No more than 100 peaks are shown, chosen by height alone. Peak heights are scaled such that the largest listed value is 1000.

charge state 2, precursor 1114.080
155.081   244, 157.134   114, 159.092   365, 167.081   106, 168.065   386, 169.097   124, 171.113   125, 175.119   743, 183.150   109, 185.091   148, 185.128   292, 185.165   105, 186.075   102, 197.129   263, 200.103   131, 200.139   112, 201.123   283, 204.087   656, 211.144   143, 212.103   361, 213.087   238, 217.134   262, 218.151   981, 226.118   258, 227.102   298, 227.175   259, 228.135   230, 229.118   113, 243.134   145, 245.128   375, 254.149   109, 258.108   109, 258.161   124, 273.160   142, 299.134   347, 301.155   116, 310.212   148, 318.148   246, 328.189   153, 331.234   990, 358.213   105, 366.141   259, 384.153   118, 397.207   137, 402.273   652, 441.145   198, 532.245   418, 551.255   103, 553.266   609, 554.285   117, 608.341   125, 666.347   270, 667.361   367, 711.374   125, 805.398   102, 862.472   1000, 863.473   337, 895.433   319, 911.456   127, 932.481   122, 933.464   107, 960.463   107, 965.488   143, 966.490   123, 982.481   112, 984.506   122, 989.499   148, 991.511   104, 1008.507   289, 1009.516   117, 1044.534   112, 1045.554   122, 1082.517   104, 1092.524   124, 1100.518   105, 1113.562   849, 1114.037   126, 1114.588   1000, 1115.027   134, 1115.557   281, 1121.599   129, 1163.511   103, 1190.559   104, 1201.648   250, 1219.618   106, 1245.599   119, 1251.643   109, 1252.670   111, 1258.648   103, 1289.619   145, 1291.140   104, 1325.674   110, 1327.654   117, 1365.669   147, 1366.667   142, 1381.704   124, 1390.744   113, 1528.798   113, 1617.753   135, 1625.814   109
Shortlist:
1. WVDPNSPVLLEDPVLC[Trioxidation]ALAK: 0.40
Precursor neutral mass: 2226.145 Da
Fragment matches: 159.092 immonium W, 200.139 y2-H2O, 201.123 y2-NH3, 218.151 y2, 258.161 a2, 299.134 PNS internal, 310.212 PVL internal, 331.234 y3, 402.273 y4, 532.245 PVLC[Trioxidation]A internal, 553.266 y5, 608.341 PNSPVL internal, 666.347 y6, 862.472 y8, 863.473 y8 M+1, 895.433 b8, 960.463 y9-NH3, 1008.507 b9, 1009.516 b9 M+1, 1121.599 b10, 1219.618 y11, 1365.669 b12, 1366.667 b12 M+1

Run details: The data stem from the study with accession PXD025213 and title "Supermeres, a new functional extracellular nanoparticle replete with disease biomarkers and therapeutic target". This sample is of Homo sapiens origin. Peptides were generated by digestion with trypsin. The instrument in this experiment was Q Exactive Plus; ions were fragmented by HCD.